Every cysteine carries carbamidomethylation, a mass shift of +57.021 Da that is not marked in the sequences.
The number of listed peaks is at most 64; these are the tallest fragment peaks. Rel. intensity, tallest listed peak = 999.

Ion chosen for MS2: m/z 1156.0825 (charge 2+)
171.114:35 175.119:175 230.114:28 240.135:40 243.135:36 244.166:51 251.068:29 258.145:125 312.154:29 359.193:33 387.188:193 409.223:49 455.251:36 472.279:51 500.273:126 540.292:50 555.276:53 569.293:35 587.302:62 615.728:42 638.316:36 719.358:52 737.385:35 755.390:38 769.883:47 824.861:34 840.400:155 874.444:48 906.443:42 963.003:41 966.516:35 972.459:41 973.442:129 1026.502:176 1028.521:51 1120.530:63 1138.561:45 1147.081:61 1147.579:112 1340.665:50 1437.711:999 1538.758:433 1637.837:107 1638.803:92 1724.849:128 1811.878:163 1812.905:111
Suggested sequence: SGLELSSVTPGKESVGGGEFFAR
Confidence in the match: 99%
Calculated mass: 2310.1492 Da
Share of listed intensity explained: 80%
Backbone bonds with an ion: 13 of 22
From protein: PilO (pilO, Q306N4)
Protein's organism: Myxococcus xanthus
Interpreted peaks:
171.114 35 int(GL)
175.119 175 y1
230.114 28 ?
240.135 40 b3-H2O
243.135 36 int(LE)
244.166 51 ?
251.068 29 ?
258.145 125 b3
312.154 29 ?
359.193 33 a4
387.188 193 b4
409.223 49 ?
455.251 36 ?
472.279 51 a5
500.273 126 b5
540.292 50 y4
555.276 53 ?
569.293 35 b6-H2O
587.302 62 b6
615.728 42 ?
638.316 36 ?
719.358 52 y14(2+)
737.385 35 ?
755.390 38 b8-H2O
769.883 47 y15(2+)
824.861 34 ?
840.400 155 y8
874.444 48 b9
906.443 42 y18(2+)
963.003 41 y19(2+)
966.516 35 ?
972.459 41 ?
973.442 129 ?
1026.502 176 y10
1028.521 51 b11
1120.530 63 ?
1138.561 45 ?
1147.081 61 p-H2O(2+)
1147.579 112 p-NH3(2+)
1340.665 50 y13
1437.711 999 y14
1538.758 433 y15
1637.837 107 y16
1638.803 92 ?
1724.849 128 y17
1811.878 163 y18
1812.905 111 ?

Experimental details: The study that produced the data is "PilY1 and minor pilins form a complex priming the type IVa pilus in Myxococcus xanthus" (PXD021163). Organism of origin: Myxococcus xanthus DK 1622. Sample conditions: strain: DK1622 derivative. The sample was digested using trypsin. These spectra were measured on Q Exactive.